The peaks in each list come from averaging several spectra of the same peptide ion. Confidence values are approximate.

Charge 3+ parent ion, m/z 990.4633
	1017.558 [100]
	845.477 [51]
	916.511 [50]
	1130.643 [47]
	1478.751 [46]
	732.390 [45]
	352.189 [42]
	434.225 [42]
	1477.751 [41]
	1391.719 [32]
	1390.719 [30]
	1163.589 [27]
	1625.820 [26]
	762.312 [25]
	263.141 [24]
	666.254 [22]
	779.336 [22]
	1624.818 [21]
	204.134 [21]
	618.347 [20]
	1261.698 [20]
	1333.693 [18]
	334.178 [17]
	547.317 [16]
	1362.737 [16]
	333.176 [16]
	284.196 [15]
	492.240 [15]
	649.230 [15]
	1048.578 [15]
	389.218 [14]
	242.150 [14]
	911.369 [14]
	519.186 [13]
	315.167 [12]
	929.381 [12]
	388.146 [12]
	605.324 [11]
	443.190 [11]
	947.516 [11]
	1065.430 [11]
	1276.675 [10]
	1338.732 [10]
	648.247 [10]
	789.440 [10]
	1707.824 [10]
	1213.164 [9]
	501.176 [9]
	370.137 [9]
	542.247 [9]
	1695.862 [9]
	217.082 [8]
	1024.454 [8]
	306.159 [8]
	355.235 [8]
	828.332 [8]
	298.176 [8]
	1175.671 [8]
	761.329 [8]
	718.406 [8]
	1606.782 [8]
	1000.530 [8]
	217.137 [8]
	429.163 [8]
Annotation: 204.13 (y2) | 333.18 (y3) | 434.23 (y4) | 547.32 (y5) | 618.35 (y6) | 732.39 (y7) | 845.48 (y8) | 916.51 (y9) | 1017.56 (y10) | 1130.64 (y11) | 1261.70 (y12) | 1362.74 (y13) | 1606.78 (y15) | 388.15 (b4) | 519.19 (b5) | 666.25 (b6) | 779.34 (b7) | 315.17 (y3-H2O) | 1000.53 (y10-NH3) | 370.14 (b4-H2O) | 501.18 (b5-H2O) | 648.25 (b6-H2O) | 649.23 (b6-NH3) | 761.33 (b7-H2O) | 762.31 (b7-NH3) | 217.08 (TD internal) | 298.18 (PVT internal) | 542.25 (PVTDE internal)
Putative peptide: ADNSMFIGN[Deamidated]DPVTDETMITALNALTEGK
Assignment confidence: confident
PTMs: deamidation on N9
Molecular formula: C125H201N31O48S2
Source protein: Biopolymer transport protein ExbD (exbD, P0ABV2)

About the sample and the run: Organism: Escherichia coli. Fragmentation | HCD.